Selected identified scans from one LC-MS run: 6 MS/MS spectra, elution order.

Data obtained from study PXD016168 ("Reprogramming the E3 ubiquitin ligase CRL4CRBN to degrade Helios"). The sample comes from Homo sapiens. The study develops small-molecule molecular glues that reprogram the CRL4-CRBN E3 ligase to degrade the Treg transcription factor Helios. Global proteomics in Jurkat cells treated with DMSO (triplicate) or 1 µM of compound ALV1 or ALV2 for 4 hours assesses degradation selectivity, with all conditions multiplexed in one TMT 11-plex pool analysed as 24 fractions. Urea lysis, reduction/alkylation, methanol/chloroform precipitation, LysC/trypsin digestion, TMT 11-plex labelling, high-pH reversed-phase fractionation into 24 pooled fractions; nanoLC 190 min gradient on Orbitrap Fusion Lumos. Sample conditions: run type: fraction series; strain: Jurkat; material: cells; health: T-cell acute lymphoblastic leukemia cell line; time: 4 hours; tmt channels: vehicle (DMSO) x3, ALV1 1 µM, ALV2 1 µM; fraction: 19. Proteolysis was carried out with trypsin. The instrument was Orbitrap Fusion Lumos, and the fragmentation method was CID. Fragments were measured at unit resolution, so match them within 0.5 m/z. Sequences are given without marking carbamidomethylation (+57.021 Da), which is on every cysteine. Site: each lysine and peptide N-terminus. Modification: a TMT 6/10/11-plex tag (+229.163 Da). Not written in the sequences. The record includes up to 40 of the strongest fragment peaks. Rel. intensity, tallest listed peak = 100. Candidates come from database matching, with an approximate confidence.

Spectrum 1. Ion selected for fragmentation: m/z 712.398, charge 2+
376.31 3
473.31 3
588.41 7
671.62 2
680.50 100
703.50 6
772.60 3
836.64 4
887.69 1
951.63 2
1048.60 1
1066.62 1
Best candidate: QDDLM(+15.99)TVK
Estimated probability: 99%
Runners-up: none
Explained intensity: 20%
Order not shown by the fragments: L4-V7
Fragment matches:
376.31 3 y1
473.31 3 b2
588.41 7 b3
671.62 2 unknown
680.50 100 unknown
703.50 6 precursor-H2O^2
772.60 3 unknown
836.64 4 y5
887.69 1 unknown
951.63 2 y6
1048.60 1 unknown
1066.62 1 y7

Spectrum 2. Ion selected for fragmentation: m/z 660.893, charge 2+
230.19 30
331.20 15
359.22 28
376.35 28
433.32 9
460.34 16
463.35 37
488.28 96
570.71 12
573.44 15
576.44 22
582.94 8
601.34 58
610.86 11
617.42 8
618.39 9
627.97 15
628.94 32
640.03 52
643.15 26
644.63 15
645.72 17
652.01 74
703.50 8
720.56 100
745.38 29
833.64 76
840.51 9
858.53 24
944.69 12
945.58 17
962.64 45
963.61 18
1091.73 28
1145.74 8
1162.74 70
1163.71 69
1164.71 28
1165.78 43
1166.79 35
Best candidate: EEIGSLSK
Estimated probability: 99%
Runners-up: none
Explained intensity: 58%
Order not shown by the fragments: G4-S5
Fragment matches:
230.19 30 unknown
331.20 15 a1
359.22 28 b1
376.35 28 y1
433.32 9 unknown
460.34 16 a2
463.35 37 y2
488.28 96 b2
570.71 12 unknown
573.44 15 a3
576.44 22 y3
582.94 8 unknown
601.34 58 b3
610.86 11 unknown
617.42 8 unknown
618.39 9 unknown
627.97 15 unknown
628.94 32 unknown
640.03 52 unknown
643.15 26 unknown
644.63 15 unknown
645.72 17 unknown
652.01 74 precursor-H2O^2
703.50 8 y5-NH3
720.56 100 y5
745.38 29 b5
833.64 76 y6
840.51 9 b6-H2O
858.53 24 b6
944.69 12 y7-H2O
945.58 17 b7
962.64 45 y7
963.61 18 y7 iso1
1091.73 28 unknown
1145.74 8 unknown
1162.74 70 unknown
1163.71 69 unknown
1164.71 28 unknown
1165.78 43 unknown
1166.79 35 unknown

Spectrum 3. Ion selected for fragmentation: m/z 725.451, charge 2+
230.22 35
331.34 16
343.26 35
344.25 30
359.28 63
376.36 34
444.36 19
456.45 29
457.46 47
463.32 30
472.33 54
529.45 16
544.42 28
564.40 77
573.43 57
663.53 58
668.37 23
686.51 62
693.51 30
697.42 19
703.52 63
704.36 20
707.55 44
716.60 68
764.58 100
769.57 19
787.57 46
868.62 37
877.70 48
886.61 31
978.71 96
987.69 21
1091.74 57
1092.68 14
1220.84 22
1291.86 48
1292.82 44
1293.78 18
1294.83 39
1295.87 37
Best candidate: EITLTVTSK
Estimated probability: 99%
Runners-up: none
Explained intensity: 63%
Order not shown by the fragments: none
Fragment matches:
230.22 35 unknown
331.34 16 a1
343.26 35 unknown
344.25 30 unknown
359.28 63 b1
376.36 34 y1
444.36 19 a2
456.45 29 unknown
457.46 47 unknown
463.32 30 y2
472.33 54 b2
529.45 16 unknown
544.42 28 unknown
564.40 77 y3
573.43 57 b3
663.53 58 y4
668.37 23 b4-H2O
686.51 62 b4
693.51 30 unknown
697.42 19 unknown
703.52 63 unknown
704.36 20 unknown
707.55 44 unknown
716.60 68 precursor-H2O^2
764.58 100 y5
769.57 19 b5-H2O
787.57 46 b5
868.62 37 b6-H2O
877.70 48 y6
886.61 31 b6
978.71 96 y7
987.69 21 b7
1091.74 57 y8
1092.68 14 y8 iso1
1220.84 22 unknown
1291.86 48 unknown
1292.82 44 unknown
1293.78 18 unknown
1294.83 39 unknown
1295.87 37 unknown

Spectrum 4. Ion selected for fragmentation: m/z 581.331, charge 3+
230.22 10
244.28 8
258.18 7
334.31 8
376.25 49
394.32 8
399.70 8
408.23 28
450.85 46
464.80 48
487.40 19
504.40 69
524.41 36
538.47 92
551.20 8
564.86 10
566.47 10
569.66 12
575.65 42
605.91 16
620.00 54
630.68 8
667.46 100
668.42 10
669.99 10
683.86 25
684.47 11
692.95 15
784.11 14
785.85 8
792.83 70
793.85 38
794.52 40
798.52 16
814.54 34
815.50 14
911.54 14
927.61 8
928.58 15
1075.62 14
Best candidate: REWNLFYQK
Estimated probability: 99%
Runners-up: none
Explained intensity: 57%
Order not shown by the fragments: R1-E2, W3-N4
Fragment matches:
230.22 10 unknown
244.28 8 unknown
258.18 7 b2^2
334.31 8 y3^2
376.25 49 y1
394.32 8 unknown
399.70 8 unknown
408.23 28 b4^2 or y4^2
450.85 46 unknown
464.80 48 unknown
487.40 19 a2 or y2-NH3
504.40 69 y2
524.41 36 unknown
538.47 92 b6^2
551.20 8 unknown
564.86 10 unknown
566.47 10 unknown
569.66 12 unknown
575.65 42 precursor-H2O^3
605.91 16 unknown
620.00 54 b7^2
630.68 8 unknown
667.46 100 y3
668.42 10 y3 iso1
669.99 10 y8-H2O^2
683.86 25 b8^2
684.47 11 unknown
692.95 15 unknown
784.11 14 unknown
785.85 8 unknown
792.83 70 unknown
793.85 38 unknown
794.52 40 unknown
798.52 16 unknown
814.54 34 y4
815.50 14 unknown
911.54 14 b5-NH3
927.61 8 y5
928.58 15 b5
1075.62 14 b6

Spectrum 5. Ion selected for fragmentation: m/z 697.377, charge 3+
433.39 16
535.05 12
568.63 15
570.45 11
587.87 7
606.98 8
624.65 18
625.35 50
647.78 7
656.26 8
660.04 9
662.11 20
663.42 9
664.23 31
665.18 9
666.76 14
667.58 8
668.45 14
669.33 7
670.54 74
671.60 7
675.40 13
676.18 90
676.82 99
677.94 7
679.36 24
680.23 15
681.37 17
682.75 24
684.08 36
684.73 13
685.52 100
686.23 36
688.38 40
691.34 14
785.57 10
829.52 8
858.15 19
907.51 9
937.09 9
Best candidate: CM(+15.99)LDAALATLNTHGK
Estimated probability: 90%
Runners-up: none
Explained intensity: 9%
Order not shown by the fragments: C1-D4, L7-L10, N11-T12
Fragment matches:
433.39 16 y2
535.05 12 unknown
568.63 15 unknown
570.45 11 y3
587.87 7 b9-H2O^2
606.98 8 unknown
624.65 18 unknown
625.35 50 unknown
647.78 7 unknown
656.26 8 unknown
660.04 9 unknown
662.11 20 unknown
663.42 9 y11^2
664.23 31 unknown
665.18 9 unknown
666.76 14 unknown
667.58 8 unknown
668.45 14 unknown
669.33 7 unknown
670.54 74 unknown
671.60 7 unknown
675.40 13 unknown
676.18 90 unknown
676.82 99 unknown
677.94 7 unknown
679.36 24 unknown
680.23 15 unknown
681.37 17 unknown
682.75 24 unknown
684.08 36 unknown
684.73 13 unknown
685.52 100 unknown
686.23 36 unknown
688.38 40 unknown
691.34 14 unknown
785.57 10 y5
829.52 8 b13^2
858.15 19 b14^2
907.51 9 b6
937.09 9 unknown

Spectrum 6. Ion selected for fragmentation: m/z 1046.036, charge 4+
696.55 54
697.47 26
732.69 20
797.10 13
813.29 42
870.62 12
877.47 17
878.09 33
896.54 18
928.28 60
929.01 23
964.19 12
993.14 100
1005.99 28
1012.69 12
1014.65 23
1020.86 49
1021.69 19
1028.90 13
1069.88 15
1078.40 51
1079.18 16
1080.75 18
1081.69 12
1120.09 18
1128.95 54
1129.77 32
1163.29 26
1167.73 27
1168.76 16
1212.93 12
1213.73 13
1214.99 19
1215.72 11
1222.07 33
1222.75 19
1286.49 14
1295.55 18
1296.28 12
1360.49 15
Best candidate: AGLGPAPGTESPQAEFWTDGQTEPAAAGLGVETERPK
Estimated probability: 90%
Runners-up: none
Explained intensity: 47%
Order not shown by the fragments: A1-A6, P7-E10, P12-E15, G20-Q21, P24-K37
Fragment matches:
696.55 54 b6
697.47 26 b6 iso1
732.69 20 unknown
797.10 13 unknown
813.29 42 y14^2
870.62 12 unknown
877.47 17 unknown
878.09 33 unknown
896.54 18 unknown
928.28 60 y16^2
929.01 23 unknown
964.19 12 unknown
993.14 100 unknown
1005.99 28 unknown
1012.69 12 unknown
1014.65 23 unknown
1020.86 49 y18^2
1021.69 19 unknown
1028.90 13 unknown
1069.88 15 unknown
1078.40 51 y19^2
1079.18 16 unknown
1080.75 18 b10
1081.69 12 b10 iso1
1120.09 18 unknown
1128.95 54 y20^2
1129.77 32 unknown
1163.29 26 unknown
1167.73 27 b11
1168.76 16 b11 iso1
1212.93 12 unknown
1213.73 13 unknown
1214.99 19 b22^2
1215.72 11 unknown
1222.07 33 y21^2
1222.75 19 unknown
1286.49 14 unknown
1295.55 18 y22^2
1296.28 12 unknown
1360.49 15 unknown